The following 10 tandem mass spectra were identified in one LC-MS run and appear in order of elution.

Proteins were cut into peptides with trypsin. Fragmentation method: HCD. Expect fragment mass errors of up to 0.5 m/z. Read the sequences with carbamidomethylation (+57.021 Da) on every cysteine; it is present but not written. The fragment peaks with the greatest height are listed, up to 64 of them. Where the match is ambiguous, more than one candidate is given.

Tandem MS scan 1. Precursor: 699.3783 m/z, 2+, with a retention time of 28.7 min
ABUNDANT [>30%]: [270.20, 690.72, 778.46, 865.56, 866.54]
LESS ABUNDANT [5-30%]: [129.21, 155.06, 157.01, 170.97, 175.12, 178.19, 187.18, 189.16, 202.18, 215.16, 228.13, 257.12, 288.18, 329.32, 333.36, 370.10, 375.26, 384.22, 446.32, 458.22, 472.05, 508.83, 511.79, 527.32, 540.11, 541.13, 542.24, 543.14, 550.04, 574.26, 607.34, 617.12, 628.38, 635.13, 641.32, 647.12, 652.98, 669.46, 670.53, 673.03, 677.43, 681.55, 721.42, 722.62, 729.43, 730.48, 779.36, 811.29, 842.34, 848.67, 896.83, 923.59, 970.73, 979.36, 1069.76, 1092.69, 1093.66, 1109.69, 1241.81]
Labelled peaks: 175.12: y1 +R | 669.46: y6 | 1069.76: y10 | 1241.81: y12 +GD | 329.32: b3 +RGD | 458.22: b4 +E | 729.43: b7 +GVD | 842.34: b8 +L | 970.73: b9 +K | 923.59: y9-NH3 | 129.21: a1 | 690.72: prec-H2O^2 | 670.53: y6 M+1 | 730.48: b7 M+1
Best match: RGDEGVDLKPGVR
Confidence: near certain
Also possible: none
Formula: C58H100N20O20
Calculated mass: 1396.7423 Da

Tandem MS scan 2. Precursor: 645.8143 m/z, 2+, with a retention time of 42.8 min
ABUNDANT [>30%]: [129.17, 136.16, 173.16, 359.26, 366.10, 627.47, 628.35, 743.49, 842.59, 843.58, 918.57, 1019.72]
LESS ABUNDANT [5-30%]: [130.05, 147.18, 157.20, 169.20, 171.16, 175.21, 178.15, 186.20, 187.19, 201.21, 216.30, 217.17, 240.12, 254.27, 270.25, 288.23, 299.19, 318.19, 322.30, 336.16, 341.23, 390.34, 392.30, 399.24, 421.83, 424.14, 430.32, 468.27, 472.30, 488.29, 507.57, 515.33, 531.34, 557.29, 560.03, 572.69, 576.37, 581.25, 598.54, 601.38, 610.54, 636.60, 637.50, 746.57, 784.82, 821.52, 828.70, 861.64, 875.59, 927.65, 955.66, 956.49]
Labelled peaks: 175.21: y1 +R | 322.30: y2 +F | 254.27: b2 +RP | 468.27: b4 +VD | 743.49: b7 +MSG | 157.20: y1-H2O | 531.34: y4-NH3 | 336.16: b3-NH3 | 129.17: a1
Best match: RPVDMSGPEFR
Confidence: very likely
Also possible: none
Formula: C55H87N17O17S
Calculated mass: 1289.6187 Da

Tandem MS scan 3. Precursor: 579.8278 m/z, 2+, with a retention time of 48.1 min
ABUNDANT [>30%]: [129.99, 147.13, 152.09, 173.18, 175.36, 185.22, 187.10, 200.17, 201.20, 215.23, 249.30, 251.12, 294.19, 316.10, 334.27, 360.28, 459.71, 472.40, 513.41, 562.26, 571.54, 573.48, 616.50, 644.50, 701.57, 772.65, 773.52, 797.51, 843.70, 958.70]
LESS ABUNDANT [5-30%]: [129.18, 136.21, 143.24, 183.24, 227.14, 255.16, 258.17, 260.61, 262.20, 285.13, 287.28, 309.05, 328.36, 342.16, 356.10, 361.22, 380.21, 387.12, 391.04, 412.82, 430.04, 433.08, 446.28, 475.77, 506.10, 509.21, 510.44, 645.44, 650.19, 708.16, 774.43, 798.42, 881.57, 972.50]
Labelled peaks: 175.36: y1 +R | 472.40: y4 +LLA | 573.48: y5 +T | 287.28: y5^2 | 644.50: y6 +A | 772.65: y7 +Q | 843.70: y8 +A | 958.70: y9 +D | 201.20: b2 +VT | 183.24: b2-H2O | 173.18: a2 | 387.12: y7^2 or b4 | 645.44: y6 M+1
Best match: VTDAQATLLAR
Confidence: near certain
Also possible: none
Formula: C49H87N15O17
Calculated mass: 1157.6404 Da

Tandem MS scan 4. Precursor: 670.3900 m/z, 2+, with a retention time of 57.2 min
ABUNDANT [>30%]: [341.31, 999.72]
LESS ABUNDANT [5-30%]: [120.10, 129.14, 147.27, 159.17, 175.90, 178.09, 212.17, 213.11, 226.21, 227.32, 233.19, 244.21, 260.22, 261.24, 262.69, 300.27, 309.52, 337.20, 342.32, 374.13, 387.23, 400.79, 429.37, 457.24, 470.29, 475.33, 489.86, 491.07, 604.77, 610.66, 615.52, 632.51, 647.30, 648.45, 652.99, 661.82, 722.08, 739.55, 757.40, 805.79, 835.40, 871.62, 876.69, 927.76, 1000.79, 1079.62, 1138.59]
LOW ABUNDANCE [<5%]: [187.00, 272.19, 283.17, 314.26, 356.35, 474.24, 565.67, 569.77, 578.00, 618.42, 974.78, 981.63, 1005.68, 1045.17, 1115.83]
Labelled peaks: 147.27: y1 +K | 244.21: y2 +P | 341.31: y3 +P | 610.66: y6 +PGD | 489.86: y9^2 +VLR | 999.72: b9 | 129.14: y1-H2O | 226.21: y2-H2O | 981.63: b9-H2O | 233.19: a2 | 1079.62: y10 or b10-NH3 | 661.82: prec-H2O^2 | 120.10: imm F | 1000.79: b9 M+1
Best match: LFTVLRPGDPPK
Confidence: near certain
Also possible: none
Formula: C63H102N16O16
Calculated mass: 1338.7660 Da

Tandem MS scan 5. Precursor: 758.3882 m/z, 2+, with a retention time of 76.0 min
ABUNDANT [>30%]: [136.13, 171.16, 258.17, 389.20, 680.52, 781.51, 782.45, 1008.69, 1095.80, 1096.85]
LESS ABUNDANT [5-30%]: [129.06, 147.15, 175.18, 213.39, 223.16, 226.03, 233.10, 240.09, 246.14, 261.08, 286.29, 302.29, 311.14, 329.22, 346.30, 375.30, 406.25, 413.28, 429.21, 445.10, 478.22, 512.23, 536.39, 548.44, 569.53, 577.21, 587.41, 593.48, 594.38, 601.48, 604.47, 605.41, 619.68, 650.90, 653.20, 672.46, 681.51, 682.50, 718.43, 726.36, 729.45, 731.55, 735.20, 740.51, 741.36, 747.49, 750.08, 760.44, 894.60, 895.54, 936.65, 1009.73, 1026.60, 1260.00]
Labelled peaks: 147.15: y1 +K | 389.20: y3 +IE | 536.39: y4 +F | 593.48: y5 +G | 680.52: y6 +S | 781.51: y7 +T | 894.60: y8 +I | 1008.69: y9 +N | 1095.80: y10 +S | 548.44: y10^2 | 171.16: b2 +LG | 258.17: b3 +S | 240.09: b3-H2O | 604.47: b6-H2O | 718.43: b7-NH3 | 136.13: imm Y | 681.51: y6 M+1 | 782.45: y7 M+1 | 895.54: y8 M+1 | 1009.73: y9 M+1 | 1096.85: y10 M+1
Best match: LGSYSNITSGFIEK
Confidence: near certain
Also possible: none
Formula: C68H106N16O23
Calculated mass: 1514.7617 Da

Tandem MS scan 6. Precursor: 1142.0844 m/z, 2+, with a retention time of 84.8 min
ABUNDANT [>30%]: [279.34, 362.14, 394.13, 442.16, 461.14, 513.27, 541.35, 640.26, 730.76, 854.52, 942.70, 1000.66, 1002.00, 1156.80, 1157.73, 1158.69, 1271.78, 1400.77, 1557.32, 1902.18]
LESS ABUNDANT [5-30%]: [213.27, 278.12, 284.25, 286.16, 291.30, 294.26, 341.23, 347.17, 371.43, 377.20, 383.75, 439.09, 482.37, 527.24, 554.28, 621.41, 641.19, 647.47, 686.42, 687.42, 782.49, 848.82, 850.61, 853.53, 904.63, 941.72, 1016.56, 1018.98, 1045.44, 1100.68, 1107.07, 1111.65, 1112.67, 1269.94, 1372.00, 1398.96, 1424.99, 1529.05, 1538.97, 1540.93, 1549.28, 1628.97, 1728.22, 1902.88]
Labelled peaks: 853.53: y8 | 1000.66: y9 +F | 1156.80: y11 +GV | 1269.94: y12 +I | 1398.96: y13 +E | 213.27: b2 +IV | 284.25: b3 +A | 541.35: b6 +VGT | 1540.93: b16-H2O
Best match: IVAVGTSQEEIGVFGAQTSAYR
Confidence: very likely
Also possible: none
Formula: C100H159N27O34
Calculated mass: 2282.1543 Da

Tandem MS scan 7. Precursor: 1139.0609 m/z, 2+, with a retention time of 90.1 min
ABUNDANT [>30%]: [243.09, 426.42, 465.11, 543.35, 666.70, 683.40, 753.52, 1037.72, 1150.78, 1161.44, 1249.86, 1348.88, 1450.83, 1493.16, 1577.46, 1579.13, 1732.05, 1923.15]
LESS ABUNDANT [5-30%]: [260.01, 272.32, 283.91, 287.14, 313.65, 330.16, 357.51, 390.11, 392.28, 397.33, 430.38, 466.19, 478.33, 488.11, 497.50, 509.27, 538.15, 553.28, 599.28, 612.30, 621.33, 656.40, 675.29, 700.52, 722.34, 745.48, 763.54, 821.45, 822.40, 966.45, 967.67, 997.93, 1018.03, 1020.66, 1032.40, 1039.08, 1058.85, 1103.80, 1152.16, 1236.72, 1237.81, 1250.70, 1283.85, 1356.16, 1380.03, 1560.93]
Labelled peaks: 1037.72: y9 | 1150.78: y10 +L | 1249.86: y11 +V | 1348.88: y12 +V | 675.29: y12^2 | 700.52: b7 | 1020.66: y9-NH3 | 1560.93: y14-NH3 | 397.33: b4-H2O | 683.40: b7-NH3 | 1450.83: b14-H2O | 1250.70: y11 M+1
Best match: NDANGDIQTVVLNNYDLTAAR
Confidence: very likely
Also possible: none
Formula: C95H153N29O36
Calculated mass: 2276.1033 Da

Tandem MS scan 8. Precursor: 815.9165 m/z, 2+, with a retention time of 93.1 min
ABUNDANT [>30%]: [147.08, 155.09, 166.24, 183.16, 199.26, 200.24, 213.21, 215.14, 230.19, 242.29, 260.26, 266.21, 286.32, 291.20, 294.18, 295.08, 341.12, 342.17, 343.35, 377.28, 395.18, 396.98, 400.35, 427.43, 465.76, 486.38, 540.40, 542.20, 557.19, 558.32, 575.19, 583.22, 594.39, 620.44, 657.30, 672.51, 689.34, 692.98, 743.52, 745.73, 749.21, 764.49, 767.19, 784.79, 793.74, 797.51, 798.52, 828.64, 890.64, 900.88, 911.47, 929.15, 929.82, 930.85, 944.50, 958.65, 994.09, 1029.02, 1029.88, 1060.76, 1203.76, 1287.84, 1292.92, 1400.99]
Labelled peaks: 147.08: y1 +K | 575.19: b6 | 689.34: b7 +N
Best match: YGLIGANGSGKSTFMK
Confidence: very likely
Also possible: none
Formula: C72H115N19O22S
Calculated mass: 1629.8185 Da

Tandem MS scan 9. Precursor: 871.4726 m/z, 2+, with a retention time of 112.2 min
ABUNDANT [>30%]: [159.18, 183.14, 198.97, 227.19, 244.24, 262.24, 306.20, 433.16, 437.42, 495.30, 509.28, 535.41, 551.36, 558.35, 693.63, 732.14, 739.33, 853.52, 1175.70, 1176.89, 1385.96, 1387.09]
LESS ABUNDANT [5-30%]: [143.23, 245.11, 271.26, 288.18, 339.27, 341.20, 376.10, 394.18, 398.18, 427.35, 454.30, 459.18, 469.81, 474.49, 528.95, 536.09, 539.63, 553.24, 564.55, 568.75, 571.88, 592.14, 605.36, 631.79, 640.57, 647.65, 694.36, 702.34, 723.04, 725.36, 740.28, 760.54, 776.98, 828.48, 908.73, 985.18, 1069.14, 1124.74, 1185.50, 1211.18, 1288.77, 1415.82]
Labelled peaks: 262.24: y2 +KD | 474.49: y4 +LV | 702.34: y6 +VE | 1175.70: y11 | 1288.77: y12 +I | 1385.96: y13 +P | 693.63: y13^2 | 244.24: b2 +WG | 454.30: b4 +LP | 339.27: b3-H2O
Best match: WGLPISELSGVELVKD
Confidence: very likely
Also possible: none
Formula: C80H128N18O25
Calculated mass: 1740.9298 Da

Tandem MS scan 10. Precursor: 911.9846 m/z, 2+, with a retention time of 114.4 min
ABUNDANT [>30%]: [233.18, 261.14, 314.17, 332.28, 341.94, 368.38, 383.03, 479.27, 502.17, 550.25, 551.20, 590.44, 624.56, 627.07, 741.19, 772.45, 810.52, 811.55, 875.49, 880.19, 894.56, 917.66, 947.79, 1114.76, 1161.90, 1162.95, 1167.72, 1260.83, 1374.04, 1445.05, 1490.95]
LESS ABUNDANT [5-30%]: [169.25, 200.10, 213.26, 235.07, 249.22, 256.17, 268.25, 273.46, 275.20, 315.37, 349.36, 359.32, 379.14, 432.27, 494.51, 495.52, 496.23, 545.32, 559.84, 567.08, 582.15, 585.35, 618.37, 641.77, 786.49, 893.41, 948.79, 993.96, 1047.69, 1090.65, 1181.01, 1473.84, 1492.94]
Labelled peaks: 359.32: y3 +LVK | 947.79: y9 | 1161.90: y11 +DV | 1260.83: y12 +V | 1374.04: y13 +L | 1445.05: y14 +A | 235.07: b2 +SM(ox) | 379.14: b4 +GS | 432.27: b5-H2O | 545.32: b6-H2O
Best match: SM(ox)GSALVDVFDAGVVLVK
Confidence: very likely
Also possible: none
Formula: C81H135N19O26S
Calculated mass: 1821.9546 Da